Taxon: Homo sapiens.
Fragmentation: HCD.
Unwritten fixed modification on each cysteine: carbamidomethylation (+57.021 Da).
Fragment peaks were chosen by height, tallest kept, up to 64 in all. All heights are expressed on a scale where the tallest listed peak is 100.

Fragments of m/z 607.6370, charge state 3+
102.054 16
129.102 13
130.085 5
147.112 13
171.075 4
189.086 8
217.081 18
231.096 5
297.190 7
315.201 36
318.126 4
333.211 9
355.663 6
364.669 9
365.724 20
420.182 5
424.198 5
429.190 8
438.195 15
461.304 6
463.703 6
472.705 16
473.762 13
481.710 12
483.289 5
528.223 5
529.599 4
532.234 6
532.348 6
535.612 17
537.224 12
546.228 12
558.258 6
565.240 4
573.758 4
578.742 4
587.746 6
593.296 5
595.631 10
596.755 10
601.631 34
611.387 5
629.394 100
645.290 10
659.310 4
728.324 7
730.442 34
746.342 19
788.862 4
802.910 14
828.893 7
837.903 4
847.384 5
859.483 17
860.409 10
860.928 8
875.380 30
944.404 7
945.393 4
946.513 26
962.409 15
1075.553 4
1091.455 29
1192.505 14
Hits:
#1 TDGRQSTESETPAKSVK (99%)
Formula: C73H125N23O31; Monoisotopic mass: 1819.8912 Da; Share of listed intensity explained: 88%; Cleavages seen: 12 of 16; Protein match: GRB2-associated-binding protein 1 (GAB1, Q13480); Position in protein: 678-694; Organism: Homo sapiens; Observed mass: 1819.889 Da; Order not fixed by the main ion series: T1-D2, G3-Q5, S15-V16
Labelled peaks: Imm-E 102.054; y1-H2O 129.102; y1-NH3 130.085; y1 147.112; a2 189.086; b2 217.081; int. TE 231.096; int. PAK 297.190; y6++ 315.201; int. STE 318.126; y3 333.211; b7-H2O++ 364.669; y7++ 365.724; b8-H2O++ 429.190; b8++ 438.195; y4 461.304; b9-H2O++ 472.705; y9++ 473.762; b9++ 481.710; int. PAKSV 483.289; y5 532.348; y15+++ 535.612; b10-H2O++ 537.224; b10++ 546.228; b5 558.258; b11-H2O++ 587.746; b11++ 596.755; prec-H2O+++ 601.631; y6-H2O 611.387; y6 629.394; b6 645.290; b7-H2O 728.324; y7 730.442; b7 746.342; y15++ 802.910; b16-H2O++ 828.893; b16++ 837.903; a8 847.384; y8 859.483; b8 875.380; b9-H2O 944.404; b9-NH3 945.393; y9 946.513; b9 962.409; y10 1075.553; b10 1091.455; b11 1192.505